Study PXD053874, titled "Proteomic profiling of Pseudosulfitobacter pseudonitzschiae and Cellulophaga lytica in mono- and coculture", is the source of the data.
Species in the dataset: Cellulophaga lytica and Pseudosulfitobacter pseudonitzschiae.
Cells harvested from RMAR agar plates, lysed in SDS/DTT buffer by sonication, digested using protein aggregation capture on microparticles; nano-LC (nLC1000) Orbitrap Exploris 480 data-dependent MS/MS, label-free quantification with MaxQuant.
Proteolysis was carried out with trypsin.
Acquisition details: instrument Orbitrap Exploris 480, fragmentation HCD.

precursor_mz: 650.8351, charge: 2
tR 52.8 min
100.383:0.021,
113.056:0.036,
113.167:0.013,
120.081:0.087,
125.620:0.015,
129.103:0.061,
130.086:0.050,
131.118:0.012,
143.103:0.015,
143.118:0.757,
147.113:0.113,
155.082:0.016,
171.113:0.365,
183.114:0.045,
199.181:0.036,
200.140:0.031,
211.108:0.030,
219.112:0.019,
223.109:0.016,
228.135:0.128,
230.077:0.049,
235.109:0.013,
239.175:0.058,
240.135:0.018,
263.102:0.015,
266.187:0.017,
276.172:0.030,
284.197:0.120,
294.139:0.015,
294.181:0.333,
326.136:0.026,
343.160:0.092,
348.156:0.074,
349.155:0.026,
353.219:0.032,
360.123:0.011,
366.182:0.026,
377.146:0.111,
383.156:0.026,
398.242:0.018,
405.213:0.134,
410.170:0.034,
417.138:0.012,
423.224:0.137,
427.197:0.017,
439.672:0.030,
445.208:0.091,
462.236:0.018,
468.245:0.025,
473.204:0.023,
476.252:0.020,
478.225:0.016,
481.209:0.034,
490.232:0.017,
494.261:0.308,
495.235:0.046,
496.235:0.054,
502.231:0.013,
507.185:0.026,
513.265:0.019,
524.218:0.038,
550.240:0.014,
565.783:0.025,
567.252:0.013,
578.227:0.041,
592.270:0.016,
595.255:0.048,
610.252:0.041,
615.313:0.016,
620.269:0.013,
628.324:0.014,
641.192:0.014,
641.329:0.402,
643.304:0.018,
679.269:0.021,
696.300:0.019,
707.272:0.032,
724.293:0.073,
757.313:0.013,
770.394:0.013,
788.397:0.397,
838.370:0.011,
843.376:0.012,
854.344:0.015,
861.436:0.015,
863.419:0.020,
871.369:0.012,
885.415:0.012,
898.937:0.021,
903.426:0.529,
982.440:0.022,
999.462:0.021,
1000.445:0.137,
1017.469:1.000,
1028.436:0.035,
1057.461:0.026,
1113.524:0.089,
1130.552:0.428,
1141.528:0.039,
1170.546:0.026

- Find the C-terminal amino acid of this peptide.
  Lysine, K.

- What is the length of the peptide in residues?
  The peptide has 11 residues.

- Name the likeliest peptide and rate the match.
  1) GLLNDFFAEFK (near certain, 99%)

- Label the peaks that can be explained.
  147.113: y1, 294.181: y2, 423.224: y3, 494.261: y4, 641.329: y5, 788.397: y6, 903.426: y7, 1017.469: y8, 1130.552: y9, 565.783: y9++, 171.113: b2, 284.197: b3, 398.242: b4, 513.265: b5, 129.103: y1-H2O, 130.086: y1-NH3, 276.172: y2-H2O, 405.213: y3-H2O, 476.252: y4-H2O, 770.394: y6-H2O, 885.415: y7-H2O, 999.462: y8-H2O, 1000.445: y8-NH3, 1113.524: y9-NH3, 266.187: b3-H2O, 496.235: b5-NH3, 643.304: b6-NH3, 143.118: a2, 200.140: int LN-CO, 219.112: int FA, 228.135: int LN, 230.077: int ND, 235.109: int DF-CO, 263.102: int DF, 343.160: int LND, 348.156: int FAE, 366.182: int FFA, 377.146: int NDF, 410.170: int DFF, 481.209: int DFFA, 490.232: int LNDF, 524.218: int NDFF, 120.081: immonium F

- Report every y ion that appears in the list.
  y1, y2, y3, y4, y5, y6, y7, y8 and y9.